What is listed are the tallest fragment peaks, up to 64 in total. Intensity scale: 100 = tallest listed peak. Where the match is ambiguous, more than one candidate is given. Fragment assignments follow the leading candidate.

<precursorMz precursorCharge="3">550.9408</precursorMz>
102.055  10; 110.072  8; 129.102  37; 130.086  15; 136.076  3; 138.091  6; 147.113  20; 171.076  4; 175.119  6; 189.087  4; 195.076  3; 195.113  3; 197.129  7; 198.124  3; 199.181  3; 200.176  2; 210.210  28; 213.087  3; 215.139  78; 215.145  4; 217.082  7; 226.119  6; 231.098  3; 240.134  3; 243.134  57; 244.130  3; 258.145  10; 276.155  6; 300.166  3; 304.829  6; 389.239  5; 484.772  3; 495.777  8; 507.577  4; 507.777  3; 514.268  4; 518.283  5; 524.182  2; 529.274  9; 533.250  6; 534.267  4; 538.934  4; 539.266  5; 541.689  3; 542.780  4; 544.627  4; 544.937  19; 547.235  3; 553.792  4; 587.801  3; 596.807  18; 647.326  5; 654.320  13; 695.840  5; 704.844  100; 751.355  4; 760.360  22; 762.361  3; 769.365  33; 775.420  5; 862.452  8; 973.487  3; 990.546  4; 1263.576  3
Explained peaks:
147.113 y1 +K
276.155 y2 +E
389.239 y3 +L
518.283 y4 +E
647.326 y5 +E
775.420 y6 +K
862.452 y7 +S
990.546 y8 +K
495.777 y8^2
596.807 y10^2 +SD
654.320 y11^2 +D
704.844 y12^2 +T
769.365 y13^2 +E
243.134 b2 +LE
129.102 y1-H2O
130.086 y1-NH3
258.145 y2-H2O
587.801 y10-H2O^2
695.840 y12-H2O^2
760.360 y13-H2O^2
215.139 a2
544.937 precursor-H2O^3
189.087 int(TD-CO)
213.087 int(ET-H2O)
217.082 int(TD)
231.098 int(ET)
244.130 int(DK)
102.055 imm. E
Top hit: LETDSDKSKEELEK (prob. 99%)
Modified residues: none
Chemical formula: C68H115N17O30
Precursor error: +0.6 ppm
Source protein: Flagellar protein FliL (fliL, P23452)
Location: 69-82
Measured neutral mass: 1649.801 Da
Residues whose order the peaks leave open: S5-D6

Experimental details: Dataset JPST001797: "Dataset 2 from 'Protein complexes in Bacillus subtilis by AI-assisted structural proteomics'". Taxonomy: Bacillus subtilis subsp. subtilis str. 168. Sample details: strain: 168; material: cell debris (insoluble fraction); treatment: in-cell crosslinking with DSSO; fraction: SCX 14. Digestion of the proteins employed trypsin. Tandem mass spectra were obtained on Q Exactive HF.